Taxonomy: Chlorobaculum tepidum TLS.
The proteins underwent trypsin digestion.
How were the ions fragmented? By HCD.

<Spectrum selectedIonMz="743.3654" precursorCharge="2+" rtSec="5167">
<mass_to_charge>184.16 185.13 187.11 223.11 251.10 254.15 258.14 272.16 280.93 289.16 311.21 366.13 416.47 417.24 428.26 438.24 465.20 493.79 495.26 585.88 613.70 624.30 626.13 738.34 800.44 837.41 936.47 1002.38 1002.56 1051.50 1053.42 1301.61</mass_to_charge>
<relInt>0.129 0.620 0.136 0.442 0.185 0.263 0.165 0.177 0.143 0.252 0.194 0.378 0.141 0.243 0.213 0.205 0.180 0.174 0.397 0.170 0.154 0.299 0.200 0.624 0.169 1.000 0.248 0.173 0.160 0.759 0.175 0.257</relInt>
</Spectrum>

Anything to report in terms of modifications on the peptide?
Nope.

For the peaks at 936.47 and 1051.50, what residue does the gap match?
Subtraction gives 115.03, which matches the residue mass of aspartate (D) (115.03).

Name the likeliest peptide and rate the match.
LASYDVVNEGGYAK
Probability correct: 0.99

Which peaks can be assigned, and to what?
y4 at 438.24; y5 at 495.26; y6 at 624.30; y7 at 738.34; y8 at 837.41; y9 at 936.47; y10 at 1051.50; y12 at 1301.61; b2 at 185.13; b3 at 272.16; b3-H2O at 254.15; internal SY-CO at 223.11; internal SY at 251.10; internal SYD at 366.13; internal SYDV at 465.20

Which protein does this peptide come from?
Chaperone protein DnaK (dnaK, Q8KEP3), residues 86 to 99.

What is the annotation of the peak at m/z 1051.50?
Ion y10 is the peak at m/z 1051.50: the last 10 residues (DVVNEGGYAK), charge 1+.

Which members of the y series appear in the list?
y4, y5, y6, y7, y8, y9, y10 and y12.

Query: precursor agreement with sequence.
m/z (calc) = 743.3646; error = +1.0 ppm.